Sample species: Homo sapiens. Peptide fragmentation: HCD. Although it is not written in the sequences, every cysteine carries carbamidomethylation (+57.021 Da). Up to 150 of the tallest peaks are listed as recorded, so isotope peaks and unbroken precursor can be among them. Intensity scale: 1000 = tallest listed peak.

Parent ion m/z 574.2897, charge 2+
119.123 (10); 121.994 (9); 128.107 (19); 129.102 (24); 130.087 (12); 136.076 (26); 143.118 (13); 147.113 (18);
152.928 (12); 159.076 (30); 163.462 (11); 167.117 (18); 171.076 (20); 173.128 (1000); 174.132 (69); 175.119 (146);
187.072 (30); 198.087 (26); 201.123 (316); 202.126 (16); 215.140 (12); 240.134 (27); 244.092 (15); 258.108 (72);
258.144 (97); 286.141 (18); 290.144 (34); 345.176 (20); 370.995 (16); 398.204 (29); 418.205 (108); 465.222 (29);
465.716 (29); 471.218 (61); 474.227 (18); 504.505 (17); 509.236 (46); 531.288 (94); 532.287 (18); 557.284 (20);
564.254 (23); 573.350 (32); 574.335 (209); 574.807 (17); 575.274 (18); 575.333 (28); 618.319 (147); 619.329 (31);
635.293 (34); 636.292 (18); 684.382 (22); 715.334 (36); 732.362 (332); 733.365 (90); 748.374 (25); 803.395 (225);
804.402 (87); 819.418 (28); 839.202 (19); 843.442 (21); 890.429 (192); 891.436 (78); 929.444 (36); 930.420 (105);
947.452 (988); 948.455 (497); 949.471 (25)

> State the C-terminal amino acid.
Residue: arginine (R).

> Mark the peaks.
159.076 is internal-SA, 173.128 is a2, 174.132 is a2 isotope, 175.119 is y1, 201.123 is b2, 202.126 is b2 isotope, 240.134 is b3-H2O, 244.092 is internal-QD, 258.144 is b3, 290.144 is y2, 345.176 is b4, 398.204 is b5-H2O, 418.205 is y3, 465.222 is y9-H2O++, 465.716 is y9-NH3++, 474.227 is y9++, 531.288 is y4, 532.287 is y4 isotope, 618.319 is y5, 715.334 is y6-NH3, 732.362 is y6, 733.365 is y6 isotope, 803.395 is y7, 804.402 is y7 isotope, 890.429 is y8, 891.436 is y8 isotope, 929.444 is y9-H2O, 930.420 is y9-NH3, 947.452 is y9, 948.455 is y9 isotope

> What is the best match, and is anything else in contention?
SLGSANSLQDR [0.99]

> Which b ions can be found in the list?
b2, b3 and b4.

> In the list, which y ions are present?
y1, y2, y3, y4, y5, y6, y7, y8 and y9.

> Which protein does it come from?
pre-mRNA splicing regulator USH1G (USH1G, Q495M9), residues 356 to 366.

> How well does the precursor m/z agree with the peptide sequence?
theoretical_mz=574.2887; error=+1.7 ppm.